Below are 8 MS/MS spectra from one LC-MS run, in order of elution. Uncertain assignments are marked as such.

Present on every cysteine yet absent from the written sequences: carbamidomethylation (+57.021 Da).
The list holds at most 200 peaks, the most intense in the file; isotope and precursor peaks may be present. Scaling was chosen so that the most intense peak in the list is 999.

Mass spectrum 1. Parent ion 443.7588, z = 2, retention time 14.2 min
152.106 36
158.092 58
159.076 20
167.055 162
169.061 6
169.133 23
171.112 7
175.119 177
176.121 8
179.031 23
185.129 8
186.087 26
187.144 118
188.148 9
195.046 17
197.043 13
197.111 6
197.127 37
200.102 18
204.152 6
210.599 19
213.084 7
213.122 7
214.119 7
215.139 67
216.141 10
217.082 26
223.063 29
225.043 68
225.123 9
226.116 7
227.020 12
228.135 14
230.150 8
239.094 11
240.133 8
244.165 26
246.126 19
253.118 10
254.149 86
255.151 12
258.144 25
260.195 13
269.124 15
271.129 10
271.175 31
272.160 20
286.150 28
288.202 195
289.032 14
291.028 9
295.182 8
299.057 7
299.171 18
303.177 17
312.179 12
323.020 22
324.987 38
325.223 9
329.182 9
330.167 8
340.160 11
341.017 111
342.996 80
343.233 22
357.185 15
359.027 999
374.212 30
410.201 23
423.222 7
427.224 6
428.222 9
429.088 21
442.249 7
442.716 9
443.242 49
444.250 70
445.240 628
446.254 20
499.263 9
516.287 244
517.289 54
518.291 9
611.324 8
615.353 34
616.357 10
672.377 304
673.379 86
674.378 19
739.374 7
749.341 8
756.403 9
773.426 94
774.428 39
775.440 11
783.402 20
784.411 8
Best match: ITGVNNLR (90%)
Mods: none
Theoretical neutral mass: 885.5032 Da
Explained intensity: 38%
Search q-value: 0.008
Measured neutral mass: 885.503 Da
What each peak is:
y1-NH3	158.092
internal-TG	159.076
y1	175.119
y1 isotope	176.121
a2	187.144
a2 isotope	188.148
b2-H2O	197.127
internal-VN	214.119
b2	215.139
b2 isotope	216.141
internal-NL	228.135
internal-TGV-H2O	240.133
a3	244.165
b3-H2O	254.149
b3-H2O isotope	255.151
internal-TGV	258.144
y2-NH3	271.175
b3	272.160
y2	288.202
y4-NH3	499.263
y4	516.287
y4 isotope	517.289
y4 2nd isotope	518.291
y5	615.353
y5 isotope	616.357
y6	672.377
y6 isotope	673.379
y6 2nd isotope	674.378
y7-NH3	756.403
y7	773.426
y7 isotope	774.428

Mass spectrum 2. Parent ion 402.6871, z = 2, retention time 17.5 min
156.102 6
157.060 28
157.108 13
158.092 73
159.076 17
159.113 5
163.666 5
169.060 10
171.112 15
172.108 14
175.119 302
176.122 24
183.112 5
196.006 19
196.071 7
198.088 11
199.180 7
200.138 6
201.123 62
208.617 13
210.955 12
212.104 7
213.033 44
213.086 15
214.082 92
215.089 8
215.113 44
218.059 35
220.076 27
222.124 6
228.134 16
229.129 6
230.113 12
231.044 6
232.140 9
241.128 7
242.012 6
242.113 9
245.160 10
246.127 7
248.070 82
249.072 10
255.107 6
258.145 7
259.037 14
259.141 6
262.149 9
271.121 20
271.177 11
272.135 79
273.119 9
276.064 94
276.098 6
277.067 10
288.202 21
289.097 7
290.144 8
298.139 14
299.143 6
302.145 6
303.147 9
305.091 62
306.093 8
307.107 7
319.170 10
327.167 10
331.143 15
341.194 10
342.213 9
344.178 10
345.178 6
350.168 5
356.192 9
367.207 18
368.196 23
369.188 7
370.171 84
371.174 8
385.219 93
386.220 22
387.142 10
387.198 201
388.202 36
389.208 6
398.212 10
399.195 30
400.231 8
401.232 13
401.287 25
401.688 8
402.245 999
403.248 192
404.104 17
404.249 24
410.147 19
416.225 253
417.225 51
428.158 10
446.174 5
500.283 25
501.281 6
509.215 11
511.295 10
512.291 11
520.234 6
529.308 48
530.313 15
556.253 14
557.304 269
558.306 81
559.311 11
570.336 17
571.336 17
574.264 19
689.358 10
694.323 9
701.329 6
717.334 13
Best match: SCGIPDR (95%)
Mods: only the fixed ones
Theoretical neutral mass: 803.3596 Da
Explained intensity: 35%
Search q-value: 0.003
Measured neutral mass: 803.360 Da
What each peak is:
y1-H2O	157.108
y1-NH3	158.092
internal-GI	171.112
y1	175.119
y1 isotope	176.122
internal-PD	213.086
internal-CG	218.059
a2	220.076
b2	248.070
b2 isotope	249.072
y2-H2O	272.135
y2-NH3	273.119
y2	290.144
b3	305.091
b3 isotope	306.093
internal-CGI	331.143
y6-H2O++	350.168
y3-H2O	369.188
y3-NH3	370.171
y3-NH3 isotope	371.174
y3	387.198
y3 isotope	388.202
y3 2nd isotope	389.208
y4	500.283
y5	557.304
y5 isotope	558.306
y5 2nd isotope	559.311
y6	717.334

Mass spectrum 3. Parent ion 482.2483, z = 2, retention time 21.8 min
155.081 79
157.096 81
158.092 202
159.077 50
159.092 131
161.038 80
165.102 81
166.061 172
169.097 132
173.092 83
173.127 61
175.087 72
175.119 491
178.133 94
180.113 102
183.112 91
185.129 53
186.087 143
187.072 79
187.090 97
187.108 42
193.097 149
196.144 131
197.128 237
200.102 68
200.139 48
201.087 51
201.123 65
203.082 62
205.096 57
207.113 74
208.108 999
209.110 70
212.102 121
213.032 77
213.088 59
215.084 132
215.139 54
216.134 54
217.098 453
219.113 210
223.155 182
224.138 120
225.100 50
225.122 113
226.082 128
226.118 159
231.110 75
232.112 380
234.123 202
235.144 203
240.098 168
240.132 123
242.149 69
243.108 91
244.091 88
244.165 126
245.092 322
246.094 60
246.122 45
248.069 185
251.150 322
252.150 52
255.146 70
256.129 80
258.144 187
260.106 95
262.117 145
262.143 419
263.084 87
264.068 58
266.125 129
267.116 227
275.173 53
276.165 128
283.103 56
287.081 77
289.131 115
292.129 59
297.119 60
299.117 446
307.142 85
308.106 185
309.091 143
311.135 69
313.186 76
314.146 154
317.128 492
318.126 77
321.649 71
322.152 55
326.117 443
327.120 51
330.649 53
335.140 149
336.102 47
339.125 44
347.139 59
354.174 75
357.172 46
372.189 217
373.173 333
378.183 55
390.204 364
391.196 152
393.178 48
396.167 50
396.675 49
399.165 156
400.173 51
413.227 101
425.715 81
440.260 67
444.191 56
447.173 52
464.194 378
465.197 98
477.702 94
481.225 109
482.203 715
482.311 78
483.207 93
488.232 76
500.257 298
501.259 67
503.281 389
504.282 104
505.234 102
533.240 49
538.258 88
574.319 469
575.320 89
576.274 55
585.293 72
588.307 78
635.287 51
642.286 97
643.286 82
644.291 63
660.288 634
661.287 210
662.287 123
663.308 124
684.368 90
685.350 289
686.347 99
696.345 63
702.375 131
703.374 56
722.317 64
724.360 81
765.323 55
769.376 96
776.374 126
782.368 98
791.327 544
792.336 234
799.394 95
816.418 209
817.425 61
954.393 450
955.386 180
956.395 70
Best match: FNQALQDK (95%)
Mods: none
Theoretical neutral mass: 962.4821 Da
Explained intensity: 17%
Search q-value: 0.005
Measured neutral mass: 962.482 Da
What each peak is:
a2	234.123
b2-NH3	245.092
b2-NH3 isotope	246.094
b2	262.117
y2	262.143
y3-H2O	372.189
y3-NH3	373.173
y3	390.204
b4-NH3	444.191
y4	503.281
y4 isotope	504.282
y5	574.319
y5 isotope	575.320
y6-H2O	684.368
y6-NH3	685.350
y6	702.375
y6 isotope	703.374
y7-NH3	799.394
y7	816.418
y7 isotope	817.425

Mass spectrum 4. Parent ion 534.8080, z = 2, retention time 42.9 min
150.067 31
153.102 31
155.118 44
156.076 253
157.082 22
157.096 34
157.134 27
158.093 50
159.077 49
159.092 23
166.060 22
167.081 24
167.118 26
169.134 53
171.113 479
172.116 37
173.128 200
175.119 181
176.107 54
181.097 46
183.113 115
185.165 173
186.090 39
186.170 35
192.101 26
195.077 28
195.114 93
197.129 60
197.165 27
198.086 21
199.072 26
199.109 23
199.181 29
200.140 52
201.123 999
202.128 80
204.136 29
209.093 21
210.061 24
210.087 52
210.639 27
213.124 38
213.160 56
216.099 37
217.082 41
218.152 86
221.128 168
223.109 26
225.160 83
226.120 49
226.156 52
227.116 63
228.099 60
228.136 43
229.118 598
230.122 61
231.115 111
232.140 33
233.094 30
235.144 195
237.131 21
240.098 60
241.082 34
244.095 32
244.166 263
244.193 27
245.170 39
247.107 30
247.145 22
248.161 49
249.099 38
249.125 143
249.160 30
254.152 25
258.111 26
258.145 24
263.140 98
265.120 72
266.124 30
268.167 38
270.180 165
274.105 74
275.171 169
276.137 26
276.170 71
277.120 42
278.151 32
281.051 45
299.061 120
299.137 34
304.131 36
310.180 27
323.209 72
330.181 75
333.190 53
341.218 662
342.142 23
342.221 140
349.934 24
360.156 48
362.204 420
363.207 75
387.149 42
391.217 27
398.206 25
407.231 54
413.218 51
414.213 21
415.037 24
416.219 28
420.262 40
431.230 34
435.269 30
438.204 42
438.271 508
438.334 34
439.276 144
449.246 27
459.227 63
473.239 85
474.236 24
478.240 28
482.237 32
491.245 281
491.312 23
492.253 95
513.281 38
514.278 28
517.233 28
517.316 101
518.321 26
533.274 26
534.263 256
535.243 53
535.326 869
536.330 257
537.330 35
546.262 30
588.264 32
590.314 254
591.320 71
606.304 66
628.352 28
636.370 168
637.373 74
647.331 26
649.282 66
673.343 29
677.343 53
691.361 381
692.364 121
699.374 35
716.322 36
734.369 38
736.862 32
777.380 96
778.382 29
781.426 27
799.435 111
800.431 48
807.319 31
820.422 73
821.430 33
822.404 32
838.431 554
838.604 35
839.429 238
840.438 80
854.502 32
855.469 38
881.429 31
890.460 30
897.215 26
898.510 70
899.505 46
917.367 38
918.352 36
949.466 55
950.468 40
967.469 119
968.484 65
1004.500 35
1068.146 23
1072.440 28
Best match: GIVYTPPPPK (95%)
Mods: none
Theoretical neutral mass: 1067.6015 Da
Explained intensity: 20%
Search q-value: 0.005
Measured neutral mass: 1067.601 Da
What each peak is:
b2-H2O	153.102
b2	171.113
b2 isotope	172.116
y2-H2O	226.156
y2	244.166
y2 isotope	245.170
y5++	268.167
b3	270.180
y6-NH3++	310.180
y3-H2O	323.209
y3	341.218
y3 isotope	342.221
y7-H2O++	391.217
y4-H2O	420.262
y4	438.271
y4 isotope	439.276
internal-YTPP	459.227
y6	636.370
y6 isotope	637.373
y7-H2O	781.426
y7	799.435
y8	898.510

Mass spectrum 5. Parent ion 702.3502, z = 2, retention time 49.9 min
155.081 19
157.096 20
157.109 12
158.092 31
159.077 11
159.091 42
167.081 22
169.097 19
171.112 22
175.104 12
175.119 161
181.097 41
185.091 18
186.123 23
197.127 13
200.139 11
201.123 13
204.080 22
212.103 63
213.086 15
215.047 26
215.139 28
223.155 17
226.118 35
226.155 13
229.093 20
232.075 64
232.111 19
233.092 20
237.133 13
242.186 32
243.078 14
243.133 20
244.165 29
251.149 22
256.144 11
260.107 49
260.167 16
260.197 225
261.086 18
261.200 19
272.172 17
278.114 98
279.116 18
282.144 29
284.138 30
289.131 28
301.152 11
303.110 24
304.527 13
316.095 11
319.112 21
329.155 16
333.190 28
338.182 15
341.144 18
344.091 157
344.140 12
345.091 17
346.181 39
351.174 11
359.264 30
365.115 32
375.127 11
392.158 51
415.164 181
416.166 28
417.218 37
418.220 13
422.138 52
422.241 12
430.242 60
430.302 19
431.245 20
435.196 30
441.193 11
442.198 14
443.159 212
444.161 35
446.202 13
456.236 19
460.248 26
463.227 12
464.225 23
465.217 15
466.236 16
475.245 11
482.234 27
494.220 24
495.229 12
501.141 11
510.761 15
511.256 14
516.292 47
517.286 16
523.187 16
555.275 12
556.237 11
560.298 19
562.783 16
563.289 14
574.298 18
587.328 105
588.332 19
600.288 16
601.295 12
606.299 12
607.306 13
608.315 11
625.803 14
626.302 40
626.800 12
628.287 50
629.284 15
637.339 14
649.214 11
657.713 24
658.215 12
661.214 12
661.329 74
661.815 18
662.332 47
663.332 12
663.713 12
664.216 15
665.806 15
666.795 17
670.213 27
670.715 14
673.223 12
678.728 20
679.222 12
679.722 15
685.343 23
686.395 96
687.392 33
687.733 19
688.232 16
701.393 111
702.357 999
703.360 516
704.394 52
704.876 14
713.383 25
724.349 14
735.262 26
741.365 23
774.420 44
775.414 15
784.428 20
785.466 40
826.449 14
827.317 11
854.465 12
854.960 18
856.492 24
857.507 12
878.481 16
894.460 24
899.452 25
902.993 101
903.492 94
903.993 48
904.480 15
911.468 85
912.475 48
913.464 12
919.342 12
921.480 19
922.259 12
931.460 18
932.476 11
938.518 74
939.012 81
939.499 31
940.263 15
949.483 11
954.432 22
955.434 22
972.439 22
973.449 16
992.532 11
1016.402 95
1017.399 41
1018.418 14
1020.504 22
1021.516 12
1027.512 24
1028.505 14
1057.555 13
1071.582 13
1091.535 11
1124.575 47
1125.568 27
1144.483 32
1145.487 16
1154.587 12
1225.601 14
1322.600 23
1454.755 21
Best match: no reliable match
Measured neutral mass: 1402.686 Da

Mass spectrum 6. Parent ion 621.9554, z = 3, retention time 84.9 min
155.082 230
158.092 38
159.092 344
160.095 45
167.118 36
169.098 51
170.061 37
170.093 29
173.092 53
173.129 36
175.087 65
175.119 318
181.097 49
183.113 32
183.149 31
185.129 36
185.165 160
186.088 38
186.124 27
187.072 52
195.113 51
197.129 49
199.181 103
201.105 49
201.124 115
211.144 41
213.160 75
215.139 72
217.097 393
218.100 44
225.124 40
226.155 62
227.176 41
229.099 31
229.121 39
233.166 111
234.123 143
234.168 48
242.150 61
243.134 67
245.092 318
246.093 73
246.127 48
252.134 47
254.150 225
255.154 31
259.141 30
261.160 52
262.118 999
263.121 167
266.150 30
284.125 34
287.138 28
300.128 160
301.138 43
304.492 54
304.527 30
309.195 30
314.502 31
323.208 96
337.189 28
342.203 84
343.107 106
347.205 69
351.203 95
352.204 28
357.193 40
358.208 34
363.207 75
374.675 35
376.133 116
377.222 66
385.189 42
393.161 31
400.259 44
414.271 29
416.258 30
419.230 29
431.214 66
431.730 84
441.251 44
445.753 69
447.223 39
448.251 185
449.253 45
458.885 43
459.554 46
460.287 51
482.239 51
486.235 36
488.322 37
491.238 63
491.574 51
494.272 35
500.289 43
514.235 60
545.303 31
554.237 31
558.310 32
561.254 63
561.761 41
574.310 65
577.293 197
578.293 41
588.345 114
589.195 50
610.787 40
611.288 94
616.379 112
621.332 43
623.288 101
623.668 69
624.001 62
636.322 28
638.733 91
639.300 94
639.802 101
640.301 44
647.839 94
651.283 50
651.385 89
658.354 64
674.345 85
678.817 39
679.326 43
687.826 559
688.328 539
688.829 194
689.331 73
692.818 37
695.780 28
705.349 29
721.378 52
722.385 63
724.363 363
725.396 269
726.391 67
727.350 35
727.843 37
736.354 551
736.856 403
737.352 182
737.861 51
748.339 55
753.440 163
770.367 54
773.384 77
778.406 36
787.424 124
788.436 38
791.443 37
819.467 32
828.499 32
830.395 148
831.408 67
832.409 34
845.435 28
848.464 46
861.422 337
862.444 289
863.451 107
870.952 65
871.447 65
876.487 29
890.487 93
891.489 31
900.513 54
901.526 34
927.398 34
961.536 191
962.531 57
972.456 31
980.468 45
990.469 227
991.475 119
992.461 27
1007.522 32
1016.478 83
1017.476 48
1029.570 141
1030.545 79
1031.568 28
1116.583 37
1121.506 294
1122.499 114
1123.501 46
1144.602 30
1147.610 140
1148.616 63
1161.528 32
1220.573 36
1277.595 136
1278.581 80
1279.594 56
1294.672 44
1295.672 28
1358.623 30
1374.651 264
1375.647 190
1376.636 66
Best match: FNMPPGVMEHFETATR (99%)
Mods: none
Theoretical neutral mass: 1862.8444 Da
Explained intensity: 49%
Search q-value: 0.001
Measured neutral mass: 1862.844 Da
What each peak is:
internal-PG	155.082
y1-NH3	158.092
internal-PP-CO	167.118
internal-TA	173.092
y1	175.119
internal-PP	195.113
internal-MP-CO	201.105
internal-MP	229.099
a2	234.123
b2-NH3	245.092
b2-NH3 isotope	246.093
internal-PPG	252.134
internal-PGV	254.150
internal-PGV isotope	255.154
y2-NH3	259.141
b2	262.118
b2 isotope	263.121
y3	347.205
internal-PPGV	351.203
internal-PPGV isotope	352.204
b3-NH3	376.133
internal-PGVM	385.189
b3	393.161
y7++	431.214
y4	448.251
y4 isotope	449.253
internal-PPGVM	482.239
y13+++	491.238
y13+++ isotope	491.574
internal-PGVME	514.235
y9++	561.254
y9++ isotope	561.761
y5	577.293
y5 isotope	578.293
y10++	610.787
internal-PPGVME	611.288
y11++	639.300
y11++ isotope	639.802
y11++ 2nd isotope	640.301
y12-H2O++	678.817
y12++	687.826
y12++ isotope	688.328
y12++ 2nd isotope	688.829
y12++ 3rd isotope	689.331
y6	724.363
y13-H2O++	727.350
y13-NH3++	727.843
y13++	736.354
y13++ isotope	736.856
y13++ 2nd isotope	737.352
y7	861.422
y8-H2O	972.456
y8	990.469
y8 isotope	991.475
y9	1121.506
y10	1220.573
y11	1277.595
y12	1374.651
y12 isotope	1375.647

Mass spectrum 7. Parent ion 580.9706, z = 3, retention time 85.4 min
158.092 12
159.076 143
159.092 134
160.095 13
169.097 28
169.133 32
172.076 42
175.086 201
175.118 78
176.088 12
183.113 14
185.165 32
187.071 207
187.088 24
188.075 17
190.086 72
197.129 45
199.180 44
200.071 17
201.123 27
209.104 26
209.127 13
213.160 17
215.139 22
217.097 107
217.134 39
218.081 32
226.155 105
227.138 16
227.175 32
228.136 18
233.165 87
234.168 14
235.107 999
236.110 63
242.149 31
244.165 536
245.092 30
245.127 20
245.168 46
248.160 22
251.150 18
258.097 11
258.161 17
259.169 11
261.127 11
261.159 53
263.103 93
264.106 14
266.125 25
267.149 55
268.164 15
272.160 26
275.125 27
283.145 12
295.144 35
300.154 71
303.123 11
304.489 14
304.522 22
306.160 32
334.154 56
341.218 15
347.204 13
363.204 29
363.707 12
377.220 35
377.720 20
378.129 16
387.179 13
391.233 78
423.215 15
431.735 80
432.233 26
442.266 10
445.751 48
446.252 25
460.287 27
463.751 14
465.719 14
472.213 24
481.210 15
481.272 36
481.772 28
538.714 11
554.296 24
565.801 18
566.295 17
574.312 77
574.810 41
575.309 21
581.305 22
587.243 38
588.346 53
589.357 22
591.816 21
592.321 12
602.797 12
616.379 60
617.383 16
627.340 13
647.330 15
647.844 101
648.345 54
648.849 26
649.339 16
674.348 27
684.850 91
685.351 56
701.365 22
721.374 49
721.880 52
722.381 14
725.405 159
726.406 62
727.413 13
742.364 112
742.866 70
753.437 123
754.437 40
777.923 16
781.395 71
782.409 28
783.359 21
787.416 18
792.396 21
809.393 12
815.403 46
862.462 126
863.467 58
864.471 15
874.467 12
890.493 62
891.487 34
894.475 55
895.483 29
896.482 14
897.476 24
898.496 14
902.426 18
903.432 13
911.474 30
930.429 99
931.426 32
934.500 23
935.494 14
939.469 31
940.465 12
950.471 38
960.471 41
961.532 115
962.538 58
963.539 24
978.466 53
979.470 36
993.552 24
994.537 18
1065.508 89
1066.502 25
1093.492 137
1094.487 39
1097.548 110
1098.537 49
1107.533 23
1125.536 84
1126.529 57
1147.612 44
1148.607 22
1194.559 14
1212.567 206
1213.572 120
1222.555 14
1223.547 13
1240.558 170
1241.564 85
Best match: GELFFWVHHQLTAR (95%)
Mods: none
Theoretical neutral mass: 1739.8896 Da
Explained intensity: 24%
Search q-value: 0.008
Measured neutral mass: 1739.890 Da
What each peak is:
y1-NH3	158.092
a2	159.076
Imm-W	159.092
Imm-W isotope	160.095
y1	175.118
b2	187.071
b2 isotope	188.075
a3	272.160
b3	300.154
y3	347.204
y6++	363.204
y6++ isotope	363.707
internal-WVH	423.215
y7++	431.735
y7++ isotope	432.233
y4	460.287
y8++	481.272
y8++ isotope	481.772
y9-NH3++	565.801
y9++	574.312
y9++ isotope	574.810
y9++ 2nd isotope	575.309
y5	588.346
y10++	647.844
y10++ isotope	648.345
y10++ 2nd isotope	648.849
y11++	721.374
y11++ isotope	721.880
y11++ 2nd isotope	722.381
y6	725.405
y6 isotope	726.406
y6 2nd isotope	727.413
y12++	777.923
y7	862.462
y7 isotope	863.467
y7 2nd isotope	864.471
y8	961.532
y8 isotope	962.538
y8 2nd isotope	963.539
y9	1147.612
y9 isotope	1148.607

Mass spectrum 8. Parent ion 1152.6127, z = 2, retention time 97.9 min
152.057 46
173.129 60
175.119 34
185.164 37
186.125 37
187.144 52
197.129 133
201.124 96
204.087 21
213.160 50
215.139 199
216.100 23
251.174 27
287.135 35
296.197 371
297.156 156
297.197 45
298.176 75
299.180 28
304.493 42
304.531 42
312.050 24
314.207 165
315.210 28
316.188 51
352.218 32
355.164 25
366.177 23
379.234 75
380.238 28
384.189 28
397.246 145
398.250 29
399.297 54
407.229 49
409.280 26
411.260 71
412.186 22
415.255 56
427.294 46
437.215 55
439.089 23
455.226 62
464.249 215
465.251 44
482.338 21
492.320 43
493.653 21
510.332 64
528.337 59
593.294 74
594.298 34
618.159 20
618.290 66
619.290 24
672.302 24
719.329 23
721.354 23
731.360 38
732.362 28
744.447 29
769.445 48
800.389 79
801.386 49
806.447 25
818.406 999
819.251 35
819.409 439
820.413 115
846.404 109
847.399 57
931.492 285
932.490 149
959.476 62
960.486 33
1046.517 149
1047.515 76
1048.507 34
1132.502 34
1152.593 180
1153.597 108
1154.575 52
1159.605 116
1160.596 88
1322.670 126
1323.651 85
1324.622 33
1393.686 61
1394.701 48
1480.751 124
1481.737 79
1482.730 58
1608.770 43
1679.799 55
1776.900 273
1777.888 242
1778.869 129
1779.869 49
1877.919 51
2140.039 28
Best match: LTVLTPAQSAYLDIPQEGPYK (99%)
Mods: none
Theoretical neutral mass: 2303.2049 Da
Explained intensity: 72%
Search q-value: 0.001
Measured neutral mass: 2303.211 Da
What each peak is:
internal-TV-CO	173.129
internal-VL-CO	185.164
a2	187.144
b2-H2O	197.129
internal-TV	201.124
internal-VL	213.160
b2	215.139
internal-QS	216.100
internal-AQS	287.135
b3-H2O	296.197
internal-PAQ	297.156
b3-H2O isotope	297.197
b3	314.207
b3 isotope	315.210
internal-PQE	355.164
internal-PAQS	384.189
a4	399.297
y3	407.229
b4-H2O	409.280
internal-VLTP	411.260
internal-PQEG	412.186
internal-TVLT	415.255
b4	427.294
internal-PAQSA	455.226
y4	464.249
y4 isotope	465.251
b5-H2O	510.332
b5	528.337
y5	593.294
y5 isotope	594.298
internal-PAQSAY	618.290
internal-PAQSAY isotope	619.290
internal-PQEGPY	672.302
y6	721.354
y7-H2O	800.389
y7-H2O isotope	801.386
y7	818.406
y7 isotope	819.409
y7 2nd isotope	820.413
y8	931.492
y8 isotope	932.490
y9	1046.517
y9 isotope	1047.515
y10	1159.605
y11	1322.670
y12	1393.686
y12 isotope	1394.701
y13	1480.751
y14	1608.770
y15	1679.799
y16	1776.900
y16 isotope	1777.888
y17	1877.919

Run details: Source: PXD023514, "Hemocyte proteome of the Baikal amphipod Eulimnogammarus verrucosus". Recorded for this sample: organism: Eulimnogammarus verrucosus; material: hemocytes. The protease used was trypsin. The experiment used Q Exactive as its mass spectrometer.